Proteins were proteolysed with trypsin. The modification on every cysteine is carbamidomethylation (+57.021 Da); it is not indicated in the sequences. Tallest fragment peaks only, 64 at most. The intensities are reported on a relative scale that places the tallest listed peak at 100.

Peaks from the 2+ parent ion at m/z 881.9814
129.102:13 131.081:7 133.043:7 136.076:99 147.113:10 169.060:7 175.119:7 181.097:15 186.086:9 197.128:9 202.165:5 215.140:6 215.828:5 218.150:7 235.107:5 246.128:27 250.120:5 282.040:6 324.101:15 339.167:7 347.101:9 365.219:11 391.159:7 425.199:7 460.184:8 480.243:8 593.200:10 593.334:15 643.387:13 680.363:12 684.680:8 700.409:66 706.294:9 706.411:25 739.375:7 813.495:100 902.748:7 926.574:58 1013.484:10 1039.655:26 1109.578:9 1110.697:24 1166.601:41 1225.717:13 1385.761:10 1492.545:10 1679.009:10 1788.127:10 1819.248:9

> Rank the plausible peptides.
ITYCDALIIGGGLAGLR (confidence 0.99)

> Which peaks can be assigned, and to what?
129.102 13 ?
131.081 7 ?
133.043 7 imm C(cam)
136.076 99 imm Y
147.113 10 ?
169.060 7 ?
175.119 7 y1
181.097 15 ?
186.086 9 ?
197.128 9 b2-H2O
202.165 5 ?
215.140 6 b2
215.828 5 ?
218.150 7 ?
235.107 5 ?
246.128 27 ?
250.120 5 ?
282.040 6 ?
324.101 15 internal YC
339.167 7 ?
347.101 9 internal CDA
365.219 11 ?
391.159 7 ?
425.199 7 ?
460.184 8 internal CDAL
480.243 8 ?
593.200 10 ?
593.334 15 ?
643.387 13 y7
680.363 12 ?
684.680 8 ?
700.409 66 y8
706.294 9 b6-H2O
706.411 25 ?
739.375 7 ?
813.495 100 y9
902.748 7 ?
926.574 58 y10
1013.484 10 ?
1039.655 26 y11
1109.578 9 ?
1110.697 24 y12
1166.601 41 ?
1225.717 13 y13
1385.761 10 y14
1492.545 10 ?
1679.009 10 ?
1788.127 10 ?
1819.248 9 ?

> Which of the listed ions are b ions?
b2.

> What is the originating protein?
Fumarate reductase flavoprotein subunit (frdA, O06913, Helicobacter pylori), residues 3 to 19.